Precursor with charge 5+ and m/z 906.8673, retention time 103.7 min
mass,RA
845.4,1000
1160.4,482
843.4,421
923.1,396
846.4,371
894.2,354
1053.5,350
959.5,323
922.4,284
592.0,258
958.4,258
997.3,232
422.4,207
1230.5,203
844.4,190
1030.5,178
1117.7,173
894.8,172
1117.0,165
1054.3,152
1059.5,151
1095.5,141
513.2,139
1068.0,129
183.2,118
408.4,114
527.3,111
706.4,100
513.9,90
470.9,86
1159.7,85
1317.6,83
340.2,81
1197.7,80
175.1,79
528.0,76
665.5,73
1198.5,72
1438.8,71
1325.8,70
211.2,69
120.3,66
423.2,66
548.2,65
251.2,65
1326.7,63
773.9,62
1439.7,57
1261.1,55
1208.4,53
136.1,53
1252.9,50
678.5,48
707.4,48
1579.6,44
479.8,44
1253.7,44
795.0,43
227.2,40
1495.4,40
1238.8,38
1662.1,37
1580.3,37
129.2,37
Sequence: IRFTTSHPIEFTDDIIEVYRDTPELVSFLHLPVQSGSDR
Confidence in the match: probable, 90%
Mods: none | Formula: C204H313N53O64 | Calculated monoisotopic mass: 4529.2867 Da | Precursor error: +3.0 ppm | Intensity explained: 65% | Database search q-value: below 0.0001 | Observed mass: 4529.300 Da
Annotation: 845.4: y8, 1160.4: y30+++, 843.4: b7, 846.4: y8 13C, 1053.5: b9, 959.5: b24+++, 922.4: b8-H2O, 592.0: b10++, 958.4: y9, 997.3: b25+++, 422.4: b7++, 844.4: b7 13C, 1030.5: b26+++, 1117.0: y29+++, 1059.5: b27+++, 1095.5: y10, 1068.0: y28+++, 527.3: b9++, 706.4: b6, 470.9: b8++, 1197.7: y31+++, 175.1: y1, 665.5: b11++, 1438.8: b24++, 1325.8: b22++, 548.2: y10++, 707.4: b6 13C, 479.8: y9++, 1495.4: b25++, 1662.1: b28++

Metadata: Digestion of the proteins employed trypsin. Mass spectrometer Orbitrap Fusion, fragmentation HCD. Fragment m/z values are accurate only to about 0.5.